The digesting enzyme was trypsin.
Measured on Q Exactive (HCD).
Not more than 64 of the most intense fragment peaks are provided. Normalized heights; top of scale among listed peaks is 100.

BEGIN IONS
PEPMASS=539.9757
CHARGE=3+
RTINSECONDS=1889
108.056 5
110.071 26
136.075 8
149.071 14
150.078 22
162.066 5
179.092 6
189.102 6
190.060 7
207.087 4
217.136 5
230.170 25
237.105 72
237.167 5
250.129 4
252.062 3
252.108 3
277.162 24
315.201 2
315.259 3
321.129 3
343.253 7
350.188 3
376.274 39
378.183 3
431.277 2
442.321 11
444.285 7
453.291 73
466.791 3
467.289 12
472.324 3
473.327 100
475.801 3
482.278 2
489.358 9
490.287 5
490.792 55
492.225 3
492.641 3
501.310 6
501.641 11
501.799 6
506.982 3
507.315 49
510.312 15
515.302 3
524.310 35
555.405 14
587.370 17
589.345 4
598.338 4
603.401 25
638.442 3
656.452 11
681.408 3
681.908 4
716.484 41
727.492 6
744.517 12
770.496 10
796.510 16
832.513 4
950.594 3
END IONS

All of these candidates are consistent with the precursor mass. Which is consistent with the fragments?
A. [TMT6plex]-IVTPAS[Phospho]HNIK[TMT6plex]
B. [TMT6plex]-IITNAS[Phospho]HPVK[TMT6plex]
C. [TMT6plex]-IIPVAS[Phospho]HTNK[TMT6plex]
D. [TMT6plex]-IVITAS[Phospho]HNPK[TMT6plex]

D fits best.

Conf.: very strong
Fragment matches: 376.274 -> y1, 473.327 -> y2, 237.167 -> y2^2, 587.370 -> y3, 343.253 -> b1, 442.321 -> b2, 555.405 -> b3, 656.452 -> b4, 727.492 -> b5, 589.345 -> y9-H3PO4^2, 638.442 -> b4-H2O, 796.510 -> b6-H3PO4, 467.289 -> b7-H3PO4^2, 524.310 -> b8-H3PO4^2, 315.259 -> a1, 507.315 -> p-H3PO4^3, 110.071 -> H immonium, 230.170 -> cleaved tag